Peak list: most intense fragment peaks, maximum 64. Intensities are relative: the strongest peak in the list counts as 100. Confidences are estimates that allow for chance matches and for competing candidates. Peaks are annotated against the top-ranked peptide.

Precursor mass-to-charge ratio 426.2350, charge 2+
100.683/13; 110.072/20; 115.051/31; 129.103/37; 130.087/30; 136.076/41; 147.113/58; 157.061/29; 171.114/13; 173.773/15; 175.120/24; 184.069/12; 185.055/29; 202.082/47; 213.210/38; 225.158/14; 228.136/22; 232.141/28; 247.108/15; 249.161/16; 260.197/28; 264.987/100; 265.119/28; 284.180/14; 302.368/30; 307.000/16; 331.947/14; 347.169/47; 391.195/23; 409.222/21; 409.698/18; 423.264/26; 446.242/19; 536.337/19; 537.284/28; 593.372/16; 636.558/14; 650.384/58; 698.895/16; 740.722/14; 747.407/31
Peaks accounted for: 129.103 [y1-H2O], 130.087 [y1-NH3], 136.076 [immonium Y], 147.113 [y1], 184.069 [b2-H2O], 185.055 [b2-NH3], 202.082 [b2], 228.136 [int GGI], 260.197 [y2], 391.195 [int GGIY], 423.264 [y3], 536.337 [y4], 593.372 [y5], 650.384 [y6], 747.407 [y7-NH3]
First choice: SNGGIYIK - 99%
PTMs: none; Chemical formula: C38H62N10O12; Calculated mass: 850.4549 Da; Precursor mass error: +0.7 ppm; Explained intensity: 43%; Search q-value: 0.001; Protein: ABC1 family protein MCP2 (MCP2, Q06567); Location: 118-125; Taxon: Saccharomyces cerevisiae

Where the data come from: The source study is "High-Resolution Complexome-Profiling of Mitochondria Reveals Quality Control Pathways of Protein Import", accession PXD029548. Organism: Saccharomyces cerevisiae. Conditions of this sample: material: isolated mitochondria; extract: digitonin-solubilised protein complexes, blue native gel slice; fraction: gel slice 113. Proteins were digested with trypsin. MS/MS acquired on Orbitrap Exploris 480.